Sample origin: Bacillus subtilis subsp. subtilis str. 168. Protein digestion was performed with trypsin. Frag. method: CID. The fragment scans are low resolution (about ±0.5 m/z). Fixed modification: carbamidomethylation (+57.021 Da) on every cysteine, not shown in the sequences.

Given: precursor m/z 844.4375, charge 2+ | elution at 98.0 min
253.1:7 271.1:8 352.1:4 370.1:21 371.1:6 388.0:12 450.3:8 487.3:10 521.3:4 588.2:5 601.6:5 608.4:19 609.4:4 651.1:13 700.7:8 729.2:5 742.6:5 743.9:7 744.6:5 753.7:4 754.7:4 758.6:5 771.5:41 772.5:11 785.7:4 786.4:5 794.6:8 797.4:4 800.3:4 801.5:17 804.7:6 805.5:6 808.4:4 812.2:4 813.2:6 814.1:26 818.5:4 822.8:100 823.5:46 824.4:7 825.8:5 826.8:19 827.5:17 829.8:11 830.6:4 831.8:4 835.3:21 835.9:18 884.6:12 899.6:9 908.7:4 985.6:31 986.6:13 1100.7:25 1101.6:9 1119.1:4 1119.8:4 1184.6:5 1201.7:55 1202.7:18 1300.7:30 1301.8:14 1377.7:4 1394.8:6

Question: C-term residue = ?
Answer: K, that is, lysine.

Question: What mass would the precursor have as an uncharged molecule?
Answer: From (m/z − 1.00728) × 2 we get 1686.860 Da.

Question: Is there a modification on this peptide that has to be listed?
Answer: Yes, this peptide has carbamylation on the N-terminus.

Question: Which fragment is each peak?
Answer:
ion	m/z
b3-H2O	271.1
b4-H2O	370.1
b4-H2O isotope	371.1
b4	388.0
y3	450.3
b5	487.3
y4	521.3
b6	588.2
y10++	601.6
y5	608.4
y5 isotope	609.4
y11++	651.1
y12++	700.7
y13++	743.9
y6	771.5
y6 isotope	772.5
b8-H2O	786.4
y14++	794.6
parent-H2O++	835.3
y7	884.6
b9-H2O	899.6
y8	985.6
y8 isotope	986.6
y9	1100.7
y9 isotope	1101.6
y10-NH3	1184.6
y10	1201.7
y10 isotope	1202.7
y11	1300.7
y11 isotope	1301.8
b13-NH3	1377.7
b13	1394.8

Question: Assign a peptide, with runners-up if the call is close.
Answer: [+43.0058]-GTSVVTDTIYSARFK, 0.85